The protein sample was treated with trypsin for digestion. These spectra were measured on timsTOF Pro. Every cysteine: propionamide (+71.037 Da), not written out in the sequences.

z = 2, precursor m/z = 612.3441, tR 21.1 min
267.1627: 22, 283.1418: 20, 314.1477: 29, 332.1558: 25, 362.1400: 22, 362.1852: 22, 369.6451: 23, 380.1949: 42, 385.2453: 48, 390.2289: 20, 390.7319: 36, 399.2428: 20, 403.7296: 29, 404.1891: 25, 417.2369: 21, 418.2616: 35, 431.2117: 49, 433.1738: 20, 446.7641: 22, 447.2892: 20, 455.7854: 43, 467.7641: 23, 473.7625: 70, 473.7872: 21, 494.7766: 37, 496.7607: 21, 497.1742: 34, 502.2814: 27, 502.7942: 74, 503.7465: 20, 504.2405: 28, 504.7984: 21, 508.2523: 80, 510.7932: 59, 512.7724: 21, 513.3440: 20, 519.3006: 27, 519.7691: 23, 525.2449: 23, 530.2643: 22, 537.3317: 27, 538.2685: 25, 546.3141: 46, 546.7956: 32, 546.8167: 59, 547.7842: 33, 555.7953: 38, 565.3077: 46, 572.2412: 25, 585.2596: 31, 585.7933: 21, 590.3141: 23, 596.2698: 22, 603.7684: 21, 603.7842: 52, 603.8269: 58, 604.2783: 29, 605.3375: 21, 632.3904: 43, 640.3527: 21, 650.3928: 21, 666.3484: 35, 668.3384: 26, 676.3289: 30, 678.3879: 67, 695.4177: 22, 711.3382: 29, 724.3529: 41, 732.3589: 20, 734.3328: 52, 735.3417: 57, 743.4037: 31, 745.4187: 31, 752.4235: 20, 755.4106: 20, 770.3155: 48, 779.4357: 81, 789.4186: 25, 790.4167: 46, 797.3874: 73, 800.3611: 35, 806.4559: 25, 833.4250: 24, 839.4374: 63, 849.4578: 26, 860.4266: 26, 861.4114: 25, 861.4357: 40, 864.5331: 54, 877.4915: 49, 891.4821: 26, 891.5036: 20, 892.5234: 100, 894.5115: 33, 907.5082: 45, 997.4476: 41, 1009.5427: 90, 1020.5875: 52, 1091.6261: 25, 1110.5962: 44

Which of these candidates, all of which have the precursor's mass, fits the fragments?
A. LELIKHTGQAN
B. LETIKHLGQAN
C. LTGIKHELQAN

Option C, LTGIKHELQAN.

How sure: 0.99
Fragment matches: b8 892.5234; y9 1009.5427; b7 779.4357; int HELQ 508.2523; y7 839.4374; b9^2 510.7932; b10^2 iso1 546.8167; parent-NH3^2 603.8269; a8 864.5331; b9 1020.5875; b4 385.2453; b10^2 546.3141; y10 1110.5962; b6-H2O 632.3904; int HEL 380.1949; y10^2 555.7953; y10-H2O^2 546.7956; y6 711.3382; y3-H2O 314.1477; b9-NH3^2 502.2814; b10 1091.6261; y3 332.1558; y8-H2O^2 467.7641; int HEL-H2O 362.1852; b8^2 446.7641; b6 650.3928; y9-NH3^2 496.7607; b5 513.3440; b7^2 390.2289